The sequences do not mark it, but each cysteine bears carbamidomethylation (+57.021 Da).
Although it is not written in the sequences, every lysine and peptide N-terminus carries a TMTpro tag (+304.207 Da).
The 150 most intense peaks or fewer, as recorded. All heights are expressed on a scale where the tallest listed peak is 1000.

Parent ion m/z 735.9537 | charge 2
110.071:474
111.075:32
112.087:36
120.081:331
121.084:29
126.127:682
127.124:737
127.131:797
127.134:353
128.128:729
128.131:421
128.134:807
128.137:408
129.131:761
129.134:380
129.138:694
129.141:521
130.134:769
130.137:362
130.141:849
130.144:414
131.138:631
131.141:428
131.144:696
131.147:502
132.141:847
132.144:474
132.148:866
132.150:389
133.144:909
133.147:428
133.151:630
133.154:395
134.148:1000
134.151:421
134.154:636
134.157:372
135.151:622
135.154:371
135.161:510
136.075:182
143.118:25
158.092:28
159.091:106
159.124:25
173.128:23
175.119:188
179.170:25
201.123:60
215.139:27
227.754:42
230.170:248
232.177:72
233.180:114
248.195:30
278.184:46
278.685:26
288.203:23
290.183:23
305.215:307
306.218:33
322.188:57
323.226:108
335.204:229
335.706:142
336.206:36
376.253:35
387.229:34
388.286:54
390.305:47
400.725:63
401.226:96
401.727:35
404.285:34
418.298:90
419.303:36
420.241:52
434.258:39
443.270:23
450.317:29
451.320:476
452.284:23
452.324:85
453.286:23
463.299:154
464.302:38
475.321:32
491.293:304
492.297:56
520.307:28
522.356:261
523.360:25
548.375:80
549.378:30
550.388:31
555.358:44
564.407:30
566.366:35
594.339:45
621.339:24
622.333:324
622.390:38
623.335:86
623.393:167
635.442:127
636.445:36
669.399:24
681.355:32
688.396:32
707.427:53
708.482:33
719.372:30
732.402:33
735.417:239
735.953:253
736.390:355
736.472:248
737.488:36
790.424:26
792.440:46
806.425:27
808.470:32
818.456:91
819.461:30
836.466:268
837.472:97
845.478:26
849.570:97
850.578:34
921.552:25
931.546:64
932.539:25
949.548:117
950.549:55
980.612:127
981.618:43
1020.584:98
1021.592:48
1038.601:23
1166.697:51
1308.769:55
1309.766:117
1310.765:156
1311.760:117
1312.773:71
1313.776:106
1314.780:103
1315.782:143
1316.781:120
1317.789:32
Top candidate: WMLTLAK (prob. 0.85)
PTMs: only the fixed ones | Theoretical neutral mass: 1469.8925 Da | Backbone bonds with an ion: 5 of 6 | Source protein: 2',3'-cyclic-nucleotide 3'-phosphodiesterase (CNP, P09543) | Position in protein: 380-386 | Taxon: Homo sapiens | Residues the ladder does not order: L3-T4
Labelled peaks:
126.127: reporter
127.124: reporter
127.131: reporter
127.134: reporter
128.128: reporter
128.131: reporter
128.134: reporter
128.137: reporter
129.131: reporter
129.134: reporter
129.138: reporter
129.141: reporter
130.134: reporter
130.137: reporter
130.141: reporter
130.144: reporter
131.138: reporter
131.141: reporter
131.144: reporter
131.147: reporter
132.141: reporter
132.144: reporter
132.148: reporter
132.150: reporter
133.144: reporter
133.147: reporter
133.151: reporter
133.154: reporter
134.148: reporter
134.151: reporter
134.154: reporter
134.157: reporter
135.151: reporter
135.154: reporter
135.161: reporter
159.091: Imm-W
305.215: intact tag
306.218: intact tag isotope
451.320: y1
452.324: y1 isotope
463.299: a1
464.302: a1 isotope
491.293: b1
492.297: b1 isotope
522.356: y2
523.360: y2 isotope
594.339: a2
622.333: b2
623.335: b2 isotope
635.442: y3
636.445: y3 isotope
707.427: a3
735.953: prec^2
808.470: a4
818.456: b4-18
819.461: b4-18 isotope
836.466: b4
837.472: b4 isotope
849.570: y5
850.578: y5 isotope
921.552: a5
931.546: b5-18
949.548: b5
950.549: b5 isotope
980.612: y6
981.618: y6 isotope
1020.584: b6
1021.592: b6 isotope

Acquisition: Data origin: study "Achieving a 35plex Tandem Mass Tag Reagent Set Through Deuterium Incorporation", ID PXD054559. Sample origin: Homo sapiens. Experimental condition: material: cells. Proteolytic enzyme: trypsin. Fragmented by HCD.